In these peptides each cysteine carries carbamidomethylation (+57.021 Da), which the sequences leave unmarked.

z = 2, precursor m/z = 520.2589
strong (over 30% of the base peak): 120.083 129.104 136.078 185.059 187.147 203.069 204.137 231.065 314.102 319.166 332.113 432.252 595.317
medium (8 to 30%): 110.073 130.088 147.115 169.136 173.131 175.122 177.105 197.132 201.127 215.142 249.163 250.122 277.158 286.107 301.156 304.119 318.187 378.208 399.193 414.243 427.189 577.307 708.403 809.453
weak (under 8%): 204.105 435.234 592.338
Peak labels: 147.12 -> y1 | 204.14 -> y2 | 319.17 -> y3 | 432.25 -> y4 | 595.32 -> y5 | 708.40 -> y6 | 809.45 -> y7 | 231.07 -> b2 | 332.11 -> b3 | 129.10 -> y1-H2O | 130.09 -> y1-NH3 | 301.16 -> y3-H2O | 414.24 -> y4-H2O | 314.10 -> b3-H2O | 427.19 -> b4-H2O | 203.07 -> a2 | 304.12 -> a3 | 187.15 -> int TL-CO | 197.13 -> int TL-H2O | 215.14 -> int TL | 249.16 -> int LY-CO | 277.16 -> int LY | 378.21 -> int TLY | 136.08 -> immonium Y
Ranking: {"DDTLYIN(deam)GK": "98%"}
Chemical formula: C45H70N10O18; Bonds covered: 7 of 8; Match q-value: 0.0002; From protein: Signal peptidase I (lepB, A0A1D2KW30); Position in protein: 92-100; Precursor neutral mass: 1038.503 Da; Residues the ladder does not order: none

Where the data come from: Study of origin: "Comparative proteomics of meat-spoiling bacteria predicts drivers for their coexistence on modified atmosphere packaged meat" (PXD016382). The sample: material: bacterial cells; medium: meat simulation medium; time: exponential growth phase. Digestion of the proteins employed trypsin. Instrument and fragmentation method: Q Exactive HF-X, HCD.